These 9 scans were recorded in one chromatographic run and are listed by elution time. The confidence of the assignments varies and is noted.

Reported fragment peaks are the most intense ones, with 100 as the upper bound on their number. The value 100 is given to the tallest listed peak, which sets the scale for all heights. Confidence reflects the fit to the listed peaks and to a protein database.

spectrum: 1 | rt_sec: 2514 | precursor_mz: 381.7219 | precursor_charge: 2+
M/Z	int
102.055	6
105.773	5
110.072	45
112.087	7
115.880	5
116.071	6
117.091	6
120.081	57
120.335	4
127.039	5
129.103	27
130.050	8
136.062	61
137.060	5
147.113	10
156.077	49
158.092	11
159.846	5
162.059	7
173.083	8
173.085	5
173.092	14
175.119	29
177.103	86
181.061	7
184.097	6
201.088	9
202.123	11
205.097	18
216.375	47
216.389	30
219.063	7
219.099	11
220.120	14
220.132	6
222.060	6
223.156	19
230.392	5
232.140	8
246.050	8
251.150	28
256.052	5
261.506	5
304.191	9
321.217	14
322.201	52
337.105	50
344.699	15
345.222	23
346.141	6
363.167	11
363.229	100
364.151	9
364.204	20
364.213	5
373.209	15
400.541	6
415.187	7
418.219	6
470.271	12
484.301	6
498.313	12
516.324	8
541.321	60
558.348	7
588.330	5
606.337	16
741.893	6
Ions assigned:
y1	175.12
y2	232.14
y3	345.22
y5	558.35
b2	205.10
b4	418.22
b6	588.33
y1-NH3	158.09
y4-NH3	484.30
y5-NH3	541.32
y6-NH3^2	344.70
a2	177.10
parent-NH3^2	373.21
imm R-NH3	112.09
imm F	120.08
Proposed sequence: GFGRIGR
Confidence in the match: 0.85
Not ruled out: anything else [0.15]
Formula: C33H55N13O8
Calculated mass: 761.4297 Da

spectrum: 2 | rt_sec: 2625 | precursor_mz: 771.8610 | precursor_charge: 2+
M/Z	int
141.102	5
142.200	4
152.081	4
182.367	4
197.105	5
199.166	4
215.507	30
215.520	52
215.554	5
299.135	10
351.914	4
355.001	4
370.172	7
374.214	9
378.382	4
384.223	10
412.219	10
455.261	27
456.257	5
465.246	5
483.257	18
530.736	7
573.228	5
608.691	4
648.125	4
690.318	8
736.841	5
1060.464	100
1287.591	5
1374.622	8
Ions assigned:
y3	374.21
y6	690.32
y10	1060.46
y10^2	530.74
y13	1287.59
y14	1374.62
b5	370.17
b6	483.26
b6-H2O	465.25
a2	141.10
a6	455.26
internal PSGG	299.14
internal PSGGL	412.22
Proposed sequence: APSGGLPGTDNSDQAR
Confidence in the match: 0.90
Formula: C61H99N21O26
Calculated mass: 1541.7070 Da

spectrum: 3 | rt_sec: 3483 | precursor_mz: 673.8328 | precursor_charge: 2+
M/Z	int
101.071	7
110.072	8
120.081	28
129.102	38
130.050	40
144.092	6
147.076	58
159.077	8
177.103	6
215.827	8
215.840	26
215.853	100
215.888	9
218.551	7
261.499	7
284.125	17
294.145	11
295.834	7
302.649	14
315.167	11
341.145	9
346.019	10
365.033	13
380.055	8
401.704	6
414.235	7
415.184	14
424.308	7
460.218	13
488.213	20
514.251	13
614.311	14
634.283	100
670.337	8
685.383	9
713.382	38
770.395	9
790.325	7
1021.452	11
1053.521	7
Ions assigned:
y1	147.08
y2	294.15
y6	634.28
b3	315.17
b4	414.24
b6	614.31
b7	713.38
b11	1053.52
y1-NH3	130.05
a7	685.38
internal PGE	284.13
internal PGEG	341.15
internal DVEA	415.18
internal PGEGF	488.21
imm Q	101.07
imm F	120.08
Proposed sequence: AKDVEAVPGEGFQ
Confidence in the match: 0.99
Formula: C59H91N15O21
Calculated mass: 1345.6514 Da

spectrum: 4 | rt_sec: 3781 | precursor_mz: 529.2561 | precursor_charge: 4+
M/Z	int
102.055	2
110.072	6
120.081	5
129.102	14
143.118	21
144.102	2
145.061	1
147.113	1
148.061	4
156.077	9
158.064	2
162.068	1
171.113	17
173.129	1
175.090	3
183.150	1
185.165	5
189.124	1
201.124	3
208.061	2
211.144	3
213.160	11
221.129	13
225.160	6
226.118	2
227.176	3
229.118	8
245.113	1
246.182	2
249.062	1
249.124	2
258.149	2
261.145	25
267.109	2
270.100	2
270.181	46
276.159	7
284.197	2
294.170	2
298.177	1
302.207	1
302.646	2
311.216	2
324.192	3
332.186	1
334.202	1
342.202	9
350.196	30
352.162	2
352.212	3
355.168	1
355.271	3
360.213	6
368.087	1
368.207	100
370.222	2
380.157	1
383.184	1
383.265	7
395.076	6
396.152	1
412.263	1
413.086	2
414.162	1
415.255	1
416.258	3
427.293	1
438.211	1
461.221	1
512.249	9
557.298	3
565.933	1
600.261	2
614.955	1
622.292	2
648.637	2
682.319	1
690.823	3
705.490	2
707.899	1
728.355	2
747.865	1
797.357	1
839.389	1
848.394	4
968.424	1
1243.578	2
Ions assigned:
y1	156.08
y3	414.16
y5	600.26
y6	728.36
y11	1243.58
y11^2	622.29
y12^2	690.82
y15^2	848.39
y15^3	565.93
y16^3	614.96
y17^3	648.64
b2	171.11
y2-H2O	267.11
y3-H2O	396.15
y15-H2O^2	839.39
a2	143.12
imm E	102.06
imm H	110.07
imm F	120.08
Proposed sequence: AVTFSDLHTEEGVKSVEEH
Confidence in the match: 0.95
Formula: C91H140N24O34
Calculated mass: 2112.9964 Da

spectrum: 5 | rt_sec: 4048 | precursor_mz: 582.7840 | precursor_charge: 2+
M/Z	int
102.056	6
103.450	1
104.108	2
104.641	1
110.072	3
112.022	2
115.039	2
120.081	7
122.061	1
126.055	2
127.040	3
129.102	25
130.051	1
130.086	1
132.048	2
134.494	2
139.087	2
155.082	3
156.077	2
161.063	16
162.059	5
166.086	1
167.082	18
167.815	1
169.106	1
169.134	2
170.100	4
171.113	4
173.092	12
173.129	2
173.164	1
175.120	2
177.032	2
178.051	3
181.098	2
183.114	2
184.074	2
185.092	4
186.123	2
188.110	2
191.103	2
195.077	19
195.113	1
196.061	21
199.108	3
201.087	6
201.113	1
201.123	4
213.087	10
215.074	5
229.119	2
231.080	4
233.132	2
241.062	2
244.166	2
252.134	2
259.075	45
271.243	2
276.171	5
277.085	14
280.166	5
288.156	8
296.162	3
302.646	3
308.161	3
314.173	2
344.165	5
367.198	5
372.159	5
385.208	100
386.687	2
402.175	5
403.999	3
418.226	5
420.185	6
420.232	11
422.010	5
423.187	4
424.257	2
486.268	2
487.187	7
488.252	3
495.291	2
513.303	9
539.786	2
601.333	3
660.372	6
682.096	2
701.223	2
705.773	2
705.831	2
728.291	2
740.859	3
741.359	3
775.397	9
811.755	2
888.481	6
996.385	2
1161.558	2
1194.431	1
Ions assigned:
y2	191.10
y3	288.16
y4	385.21
y5	513.30
y6	660.37
y7	775.40
y8	888.48
b2	277.09
y2-H2O	173.09
y4-H2O	367.20
y5-H2O	495.29
b2-CH4SO	213.09
b2-H2O	259.08
b3-H2O	372.16
b4-H2O	487.19
a1	102.06
internal PT-CO	171.11
internal PT-H2O	181.10
internal PP	195.11
internal PT	199.11
internal ID-CO	201.12
internal ID	229.12
internal FK	276.17
internal PPT	296.16
internal KPPT	424.26
internal DFKP	488.25
imm F	120.08
Proposed sequence: EM(+15.99)IDFKPPTA
Confidence in the match: 0.99
Formula: C52H81N11O17S
Calculated mass: 1163.5533 Da

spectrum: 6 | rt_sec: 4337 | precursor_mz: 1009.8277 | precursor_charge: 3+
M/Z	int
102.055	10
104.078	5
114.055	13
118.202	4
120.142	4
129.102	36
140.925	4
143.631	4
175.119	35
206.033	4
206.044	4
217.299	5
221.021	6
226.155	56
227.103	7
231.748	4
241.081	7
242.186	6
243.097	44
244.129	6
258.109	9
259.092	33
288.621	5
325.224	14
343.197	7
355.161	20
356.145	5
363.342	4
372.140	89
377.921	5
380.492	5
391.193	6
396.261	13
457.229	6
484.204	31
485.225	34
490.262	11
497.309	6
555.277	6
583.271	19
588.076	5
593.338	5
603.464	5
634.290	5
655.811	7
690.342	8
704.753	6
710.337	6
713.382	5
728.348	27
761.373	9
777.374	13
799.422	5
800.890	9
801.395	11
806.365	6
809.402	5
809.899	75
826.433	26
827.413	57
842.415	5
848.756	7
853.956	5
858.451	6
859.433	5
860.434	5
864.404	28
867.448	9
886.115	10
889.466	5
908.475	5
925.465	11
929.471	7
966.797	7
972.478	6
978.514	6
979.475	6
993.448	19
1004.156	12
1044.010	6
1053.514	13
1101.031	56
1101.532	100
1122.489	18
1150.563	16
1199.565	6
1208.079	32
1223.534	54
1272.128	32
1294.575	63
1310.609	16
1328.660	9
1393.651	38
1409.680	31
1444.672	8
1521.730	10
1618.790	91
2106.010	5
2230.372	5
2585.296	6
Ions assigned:
y1	175.12
y3	391.19
y4	490.26
y6	690.34
y7	777.37
y8	864.40
y9	993.45
y10	1122.49
y11	1223.53
y12	1294.58
y13	1393.65
y14	1521.73
y14^2	761.37
y15	1618.79
y15^2	809.90
y16^2	859.43
y20^2	1101.03
y21^2	1150.56
b9	1053.51
b11	1310.61
b11^2	655.81
b12	1409.68
b15^2	867.45
y15-H2O^2	800.89
y18-NH3^2	979.48
b15-H2O^2	858.45
parent-NH3^3	1004.16
internal PK	226.16
internal PE	227.10
internal EE-H2O	241.08
internal IK	242.19
internal EQ	258.11
internal EE	259.09
internal VPK	325.22
internal PEQ	355.16
internal PKVA	396.26
internal PEQE	484.20
internal PKVAT	497.31
internal PEQEV	583.27
imm E	102.06
y15-H2O^2 isotope	801.40
y20^2 isotope	1101.53
Proposed sequence: (+43.01)-AEEIKNVPEQEVPKVATEESSAEVTDR
Confidence in the match: 0.80
Not ruled out: anything else [0.20]

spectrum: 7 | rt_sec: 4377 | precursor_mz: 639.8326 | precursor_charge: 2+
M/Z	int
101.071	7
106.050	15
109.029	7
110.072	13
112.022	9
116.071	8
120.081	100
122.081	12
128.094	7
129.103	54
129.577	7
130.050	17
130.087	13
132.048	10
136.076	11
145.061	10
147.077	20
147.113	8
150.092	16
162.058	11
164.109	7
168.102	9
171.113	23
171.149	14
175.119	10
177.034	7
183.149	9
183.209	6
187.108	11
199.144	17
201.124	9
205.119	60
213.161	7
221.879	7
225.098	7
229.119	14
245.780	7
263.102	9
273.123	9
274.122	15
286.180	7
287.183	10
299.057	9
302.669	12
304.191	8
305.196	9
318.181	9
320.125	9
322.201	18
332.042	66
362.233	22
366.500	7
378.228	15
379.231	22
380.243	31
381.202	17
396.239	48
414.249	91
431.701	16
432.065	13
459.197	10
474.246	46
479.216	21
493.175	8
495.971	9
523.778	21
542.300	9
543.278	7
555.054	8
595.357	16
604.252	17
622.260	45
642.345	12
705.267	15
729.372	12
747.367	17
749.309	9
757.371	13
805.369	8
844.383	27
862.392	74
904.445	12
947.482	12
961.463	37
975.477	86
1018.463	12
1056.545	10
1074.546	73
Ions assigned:
y1	106.05
y2	205.12
y3	304.19
b2	171.11
b3	318.18
b7	747.37
b8	862.39
b8^2	431.70
b9	975.48
b10	1074.55
y2-H2O	187.11
b8-H2O	844.38
b10-H2O	1056.55
a9	947.48
internal GFD	320.13
imm F	120.08
Proposed sequence: LGFDEGKDIVVS
Confidence in the match: 0.99
Formula: C57H91N13O20
Calculated mass: 1277.6503 Da

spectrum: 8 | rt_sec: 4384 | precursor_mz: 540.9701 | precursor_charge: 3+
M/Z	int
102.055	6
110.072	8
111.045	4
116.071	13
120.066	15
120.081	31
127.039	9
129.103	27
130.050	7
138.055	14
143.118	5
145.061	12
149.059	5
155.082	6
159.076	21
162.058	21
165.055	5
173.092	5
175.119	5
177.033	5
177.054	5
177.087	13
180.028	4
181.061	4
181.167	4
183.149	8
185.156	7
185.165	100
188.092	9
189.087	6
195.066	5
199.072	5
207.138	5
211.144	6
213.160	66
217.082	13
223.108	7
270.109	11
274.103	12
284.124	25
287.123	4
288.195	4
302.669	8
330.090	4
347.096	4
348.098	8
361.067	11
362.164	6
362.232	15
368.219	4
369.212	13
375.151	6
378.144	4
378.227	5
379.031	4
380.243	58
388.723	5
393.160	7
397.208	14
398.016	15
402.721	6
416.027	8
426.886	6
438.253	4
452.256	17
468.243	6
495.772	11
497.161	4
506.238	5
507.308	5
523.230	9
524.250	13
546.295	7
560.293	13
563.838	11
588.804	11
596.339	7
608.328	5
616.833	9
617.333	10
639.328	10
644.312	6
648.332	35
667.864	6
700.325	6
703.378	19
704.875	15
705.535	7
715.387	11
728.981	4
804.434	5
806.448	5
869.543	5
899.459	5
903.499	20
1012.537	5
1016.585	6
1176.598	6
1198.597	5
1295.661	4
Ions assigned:
y1	120.07
y2	177.09
y4	393.16
y7	700.33
y9	899.46
y10	1012.54
y12	1198.60
y13	1295.66
y13^2	648.33
y14^2	704.88
b2	213.16
y1-H2O	102.06
y2-H2O	159.08
y4-H2O	375.15
y13-H2O^2	639.33
a2	185.17
internal SEG	274.10
internal PGE	284.12
internal LPGE	397.21
internal PGELA	468.24
internal PGELAK	596.34
imm H	110.07
Proposed sequence: LVLPGELAKHAVSEGT
Confidence in the match: 0.99
Formula: C72H121N19O23
Calculated mass: 1619.8883 Da

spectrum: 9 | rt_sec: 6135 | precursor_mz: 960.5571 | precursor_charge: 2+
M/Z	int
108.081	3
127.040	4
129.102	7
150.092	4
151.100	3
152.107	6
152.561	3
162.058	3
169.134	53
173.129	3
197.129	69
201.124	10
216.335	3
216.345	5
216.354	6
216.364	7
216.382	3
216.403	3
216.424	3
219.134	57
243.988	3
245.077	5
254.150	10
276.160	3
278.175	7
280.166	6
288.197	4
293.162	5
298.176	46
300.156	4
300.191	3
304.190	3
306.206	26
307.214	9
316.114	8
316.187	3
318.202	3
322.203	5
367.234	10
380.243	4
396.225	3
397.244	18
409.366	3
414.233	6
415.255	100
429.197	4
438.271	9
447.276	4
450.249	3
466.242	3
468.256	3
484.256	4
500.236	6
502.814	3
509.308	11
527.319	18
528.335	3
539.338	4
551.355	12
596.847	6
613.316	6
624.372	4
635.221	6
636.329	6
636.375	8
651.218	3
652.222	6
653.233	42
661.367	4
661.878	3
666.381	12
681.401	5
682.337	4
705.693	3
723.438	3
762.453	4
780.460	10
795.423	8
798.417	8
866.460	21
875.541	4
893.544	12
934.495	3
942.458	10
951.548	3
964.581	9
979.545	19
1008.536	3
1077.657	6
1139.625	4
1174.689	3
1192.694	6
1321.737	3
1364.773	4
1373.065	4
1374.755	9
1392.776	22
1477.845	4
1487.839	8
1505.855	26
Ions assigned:
y2	219.13
y3	318.20
y4	415.26
y5	528.34
b4	414.23
b5	527.32
b6	624.37
b8	780.46
b9	893.54
b9^2	447.28
b10	964.58
b11	1077.66
b11^2	539.34
b12	1192.69
b12^2	596.85
b13	1321.74
b13^2	661.37
b14	1392.78
b15	1505.86
y2-H2O	201.12
y3-H2O	300.19
y4-H2O	397.24
b4-H2O	396.23
b5-H2O	509.31
b8-H2O	762.45
b9-H2O	875.54
b9-H2O^2	438.27
b12-H2O	1174.69
b14-H2O	1374.76
b15-H2O	1487.84
a14	1364.77
parent-H2O^2	951.55
internal PV-CO	169.13
internal PV	197.13
internal DE	245.08
internal PGV	254.15
internal PVT-H2O	280.17
internal PVT	298.18
internal ALD	300.16
internal DEA	316.11
internal VLPG	367.23
internal ALDE	429.20
internal PGVIAL	551.36
Proposed sequence: EGKVLPGVIALDEAIPVTV
Confidence in the match: 0.99
Formula: C88H150N20O27
Calculated mass: 1919.0979 Da

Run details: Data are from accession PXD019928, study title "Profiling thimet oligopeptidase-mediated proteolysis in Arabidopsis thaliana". The sample originates from Arabidopsis thaliana. Label-free peptidomics compares the endogenous leaf peptidome of wild-type Arabidopsis (Col-0) with a top1top2 thimet oligopeptidase double knockout to find putative TOP substrates in vivo. Three biological replicates per genotype were grown for 6 weeks and leaves harvested. Conditions of this sample: strain: Col-0; material: leaf (rosette); genotype: wild type; time: 6 weeks; extract: TCA/acetone extract, SCX peptide enrichment. The proteins were cleaved with trypsin. MS used: Q Exactive HF-X.